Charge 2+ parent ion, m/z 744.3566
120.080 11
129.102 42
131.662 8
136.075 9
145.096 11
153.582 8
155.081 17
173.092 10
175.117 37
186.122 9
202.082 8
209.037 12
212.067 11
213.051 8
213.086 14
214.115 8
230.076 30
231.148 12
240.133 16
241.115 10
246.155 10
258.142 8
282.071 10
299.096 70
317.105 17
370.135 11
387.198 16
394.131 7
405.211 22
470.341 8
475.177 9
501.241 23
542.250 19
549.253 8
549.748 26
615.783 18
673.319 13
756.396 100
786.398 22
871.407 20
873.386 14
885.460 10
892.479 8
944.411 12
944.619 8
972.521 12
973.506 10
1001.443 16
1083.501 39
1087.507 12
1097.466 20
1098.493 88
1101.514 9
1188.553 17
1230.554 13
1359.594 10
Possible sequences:
1) KEFPDDPNEQLR, probable, 90%
Calculated monoisotopic mass: 1486.7052 Da | Precursor error: -4.4 ppm | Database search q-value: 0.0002 | From protein: Pyruvate, phosphate dikinase (ppdK, A0A0K2GF53) | Organism: Nitrospira moscoviensis | Order taken from the database: P4-D5, P7-L11
Fragment ions:
- 120.080: imm(F)
- 175.117: y1
- 240.133: b2-18
- 241.115: b2-17
- 258.142: b2
- 387.198: b3-18
- 405.211: b3
- 475.177: internal FPDD
- 542.250: y9^2+
- 615.783: y10^2+
- 756.396: y6
- 871.407: y7
- 1083.501: y9
- 1230.554: y10
- 1359.594: y11

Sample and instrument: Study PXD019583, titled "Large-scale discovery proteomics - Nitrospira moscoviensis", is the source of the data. The specimen is from Nitrospira moscoviensis. Experimental condition: run type: fraction series; strain: M-1; genome: NZ_CP011801.1; material: cells; medium: NOB mineral salts medium with nitrite; setting: membrane bioreactor, steady state; extract: soluble protein fraction, high pH reversed-phase fractionated; fraction: high pH fraction 2. Enzymatic digestion was performed using trypsin. Instrument | Q Exactive.